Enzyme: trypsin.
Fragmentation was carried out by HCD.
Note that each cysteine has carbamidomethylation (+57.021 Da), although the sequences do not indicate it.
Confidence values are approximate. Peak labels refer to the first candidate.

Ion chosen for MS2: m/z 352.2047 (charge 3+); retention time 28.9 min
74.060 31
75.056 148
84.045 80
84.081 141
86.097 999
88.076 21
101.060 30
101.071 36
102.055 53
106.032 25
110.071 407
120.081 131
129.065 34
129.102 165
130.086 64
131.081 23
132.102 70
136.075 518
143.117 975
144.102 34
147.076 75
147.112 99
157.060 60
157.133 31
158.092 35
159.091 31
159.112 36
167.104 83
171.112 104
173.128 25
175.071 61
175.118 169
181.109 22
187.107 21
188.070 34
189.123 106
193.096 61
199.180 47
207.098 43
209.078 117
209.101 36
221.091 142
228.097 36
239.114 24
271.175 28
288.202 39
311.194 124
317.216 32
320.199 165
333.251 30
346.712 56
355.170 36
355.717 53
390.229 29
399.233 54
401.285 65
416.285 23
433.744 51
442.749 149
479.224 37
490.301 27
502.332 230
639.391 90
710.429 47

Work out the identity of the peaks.
175.118 → y1
288.202 → y2
401.285 → y3
502.332 → y4
639.391 → y5
320.199 → y5 2+
710.429 → y6
355.717 → y6 2+
399.233 → y7 2+
442.749 → y8 2+
171.112 → b2
158.092 → y1-NH3
271.175 → y2-NH3
311.194 → y5-H2O 2+
346.712 → y6-H2O 2+
390.229 → y7-H2O 2+
433.744 → y8-H2O 2+
143.117 → a2
147.076 → internal SS-CO
157.060 → internal SS-H2O
175.071 → internal SS
181.109 → internal AH-CO
209.101 → internal AH
239.114 → internal HT
74.060 → Imm-T
86.097 → Imm-L/I
110.071 → Imm-H

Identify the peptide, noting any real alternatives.
GISSAHTLLR (secure)

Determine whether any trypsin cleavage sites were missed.
No, none.

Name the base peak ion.
The ion observed at m/z 86.097 is Imm-L/I. It represents the immonium ion of leucine or isoleucine.

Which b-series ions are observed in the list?
b2.

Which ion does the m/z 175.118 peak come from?
mz=175.118; ion=y1; description=the last residue (R), charge 1+